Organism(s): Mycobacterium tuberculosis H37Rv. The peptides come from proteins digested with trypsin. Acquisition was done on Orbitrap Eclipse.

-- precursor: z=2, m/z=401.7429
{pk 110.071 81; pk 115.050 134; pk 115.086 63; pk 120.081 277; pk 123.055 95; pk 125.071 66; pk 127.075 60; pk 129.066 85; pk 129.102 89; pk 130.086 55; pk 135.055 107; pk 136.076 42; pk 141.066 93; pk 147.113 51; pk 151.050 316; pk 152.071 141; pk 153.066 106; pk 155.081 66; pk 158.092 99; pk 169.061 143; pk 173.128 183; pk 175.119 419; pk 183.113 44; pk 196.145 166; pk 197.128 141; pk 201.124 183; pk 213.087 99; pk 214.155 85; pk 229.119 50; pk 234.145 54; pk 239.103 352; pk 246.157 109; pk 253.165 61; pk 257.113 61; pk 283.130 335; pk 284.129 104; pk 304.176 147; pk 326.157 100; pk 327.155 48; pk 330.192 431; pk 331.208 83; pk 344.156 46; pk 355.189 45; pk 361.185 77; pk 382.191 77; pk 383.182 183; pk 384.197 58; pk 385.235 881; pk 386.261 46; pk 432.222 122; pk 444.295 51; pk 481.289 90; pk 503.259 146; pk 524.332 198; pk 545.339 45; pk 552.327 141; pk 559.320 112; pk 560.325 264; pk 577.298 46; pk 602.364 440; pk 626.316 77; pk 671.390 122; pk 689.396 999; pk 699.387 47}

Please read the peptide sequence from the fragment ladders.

Precursor (2+) at m/z 401.7429: neutral mass 801.471 Da.

The y series is read from the C-terminus and starts from water plus a proton (19.018):
y1 175.119: +156.101 = R
y ion 331.208: +156.089 = tentatively R, or G + V, order unknown
y ion 444.295: +113.087 = L/I
y ion 545.339: +101.044 = T
y ion 602.364: +57.025 = G
y ion 689.396: +87.032 = S
The last y ion falls 113.08 short of MH+, which corresponds to L/I

Sequence with mass gaps: LSGTL<156.089>R. Mass does not tell L from I, so L stands for either.

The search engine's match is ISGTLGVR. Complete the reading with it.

156.089 Da is GV, whose residues add up to 156.090.
Its calculated mass is 801.471 Da, and the precursor gives 801.471.

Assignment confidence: 99%
Annotated peaks: y7 (689.396) | y6 (602.364) | y1 (175.119) | a2 (173.128) | b2 (201.124) | y7-H2O (671.390) | y1-NH3 (158.092) | y3 (331.208) | y4 (444.295) | y5 (545.339) | b2-H2O (183.113)
Probably mixed in: LRPNAFAAGER [z=3] - y3 (361.185) | y4 (432.222) | b4 (481.289) | y5 (503.259) | b5 (552.327)